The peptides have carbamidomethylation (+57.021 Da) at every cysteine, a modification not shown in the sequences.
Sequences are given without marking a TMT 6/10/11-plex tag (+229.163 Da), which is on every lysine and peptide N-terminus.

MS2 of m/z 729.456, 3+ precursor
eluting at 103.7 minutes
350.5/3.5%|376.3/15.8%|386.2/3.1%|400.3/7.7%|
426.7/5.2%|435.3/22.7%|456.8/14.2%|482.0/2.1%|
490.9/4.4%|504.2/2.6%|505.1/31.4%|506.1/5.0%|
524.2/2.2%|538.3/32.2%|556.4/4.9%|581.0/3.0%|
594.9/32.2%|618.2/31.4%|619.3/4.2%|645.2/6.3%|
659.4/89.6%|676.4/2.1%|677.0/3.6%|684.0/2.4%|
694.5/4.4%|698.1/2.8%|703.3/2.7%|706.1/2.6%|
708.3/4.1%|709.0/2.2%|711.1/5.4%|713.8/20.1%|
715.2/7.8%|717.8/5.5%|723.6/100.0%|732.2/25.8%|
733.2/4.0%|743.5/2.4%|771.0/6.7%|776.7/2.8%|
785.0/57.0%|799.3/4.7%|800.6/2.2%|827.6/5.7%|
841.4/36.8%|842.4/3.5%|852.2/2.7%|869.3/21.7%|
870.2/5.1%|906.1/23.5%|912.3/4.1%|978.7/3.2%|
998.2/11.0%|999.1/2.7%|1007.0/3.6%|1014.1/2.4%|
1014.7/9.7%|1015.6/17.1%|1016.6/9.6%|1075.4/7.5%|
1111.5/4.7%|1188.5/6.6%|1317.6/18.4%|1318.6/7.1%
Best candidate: KLVLYLEHNLEK
Confidence: 0.99
Calculated mass: 2185.3443 Da
Bonds covered: 10 of 11
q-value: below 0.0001
Protein: Prosaposin (Psap, Q61207)
Protein positions: 447-458
Observed mass: 2185.346 Da
Residues whose order the peaks leave open: K1-L2
Fragment ions:
* 350.5 = b(2)++
* 376.3 = y(1)
* 435.3 = y(5)++
* 456.8 = b(4)++
* 505.1 = y(2)
* 506.1 = y(2) 13C
* 538.3 = b(5)++
* 594.9 = b(6)++
* 618.2 = y(3)
* 619.3 = y(3) 13C
* 659.4 = b(7)++
* 715.2 = y(4)-NH3
* 723.6 = parent-H2O+++
* 732.2 = y(4)
* 733.2 = y(4) 13C
* 785.0 = b(9)++
* 799.3 = b(3)
* 841.4 = b(10)++
* 869.3 = y(5)
* 870.2 = y(5) 13C
* 906.1 = b(11)++
* 912.3 = b(4)
* 998.2 = y(6)
* 999.1 = y(6) 13C
* 1075.4 = b(5)
* 1111.5 = y(7)
* 1188.5 = b(6)
* 1317.6 = b(7)
* 1318.6 = b(7) 13C

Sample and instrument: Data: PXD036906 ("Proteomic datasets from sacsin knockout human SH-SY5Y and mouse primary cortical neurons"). Sample species: Mus musculus. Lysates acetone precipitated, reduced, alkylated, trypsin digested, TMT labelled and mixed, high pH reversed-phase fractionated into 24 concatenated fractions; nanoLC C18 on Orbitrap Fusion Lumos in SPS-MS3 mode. The protease here was trypsin. Fragment ions were generated by CID. Fragment masses are of low resolution, good to about 0.5 m/z.